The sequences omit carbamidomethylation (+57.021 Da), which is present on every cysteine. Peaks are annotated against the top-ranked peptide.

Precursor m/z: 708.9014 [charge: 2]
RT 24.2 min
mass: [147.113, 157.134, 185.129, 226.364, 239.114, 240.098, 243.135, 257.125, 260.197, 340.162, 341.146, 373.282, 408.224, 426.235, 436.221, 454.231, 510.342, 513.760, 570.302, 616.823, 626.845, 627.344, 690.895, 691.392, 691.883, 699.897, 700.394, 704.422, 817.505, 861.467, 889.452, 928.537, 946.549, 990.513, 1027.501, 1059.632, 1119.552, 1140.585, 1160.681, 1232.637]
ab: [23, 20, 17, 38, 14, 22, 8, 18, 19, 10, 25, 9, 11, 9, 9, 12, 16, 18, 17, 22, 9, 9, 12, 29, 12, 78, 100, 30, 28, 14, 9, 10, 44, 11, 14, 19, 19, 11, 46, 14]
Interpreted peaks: y1 = 147.11 | b2-H2O = 239.11 | b2-NH3 = 240.10 | IE internal = 243.14 | b2 = 257.13 | y2 = 260.20 | b3-H2O = 340.16 | b3-NH3 = 341.15 | y3 = 373.28 | b8^2 = 454.23 | y4 = 510.34 | b9-H2O^2 = 513.76 | b10-H2O^2 = 570.30 | b11-H2O^2 = 626.85 | b11-H2O^2+i = 627.34 | p-H2O^2 = 699.90 | p-NH3^2 = 700.39 | y6 = 704.42 | y7 = 817.51 | b8-H2O = 889.45 | y8-H2O = 928.54 | y8 = 946.55 | b9-NH3 = 1027.50 | y9 = 1059.63 | b10-NH3 = 1140.59 | y10 = 1160.68
First choice: QQTIELGHHILK (confident)
Mods: none
Error: -0.2 ppm
Share of listed intensity explained: 72%
Bonds covered: 9 of 11
Protein's organism: Homo sapiens
Order not fixed by the main ion series: G7-H8

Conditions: Material from Homo sapiens was analysed. Pan-14-3-3 antibody immunoprecipitation from 1 mg lysate on protein A/G magnetic beads, on-bead trypsin digestion, C18 desalting; nanoLC C18 50 cm, 68 min gradient, Orbitrap Exploris 480, DDA HCD positive mode. Recorded for this sample: strain: MCF7; material: cells; extract: pan-14-3-3 immunoprecipitation. Cleaved with trypsin. Precursors were fragmented using HCD; instrument: Orbitrap Exploris 480.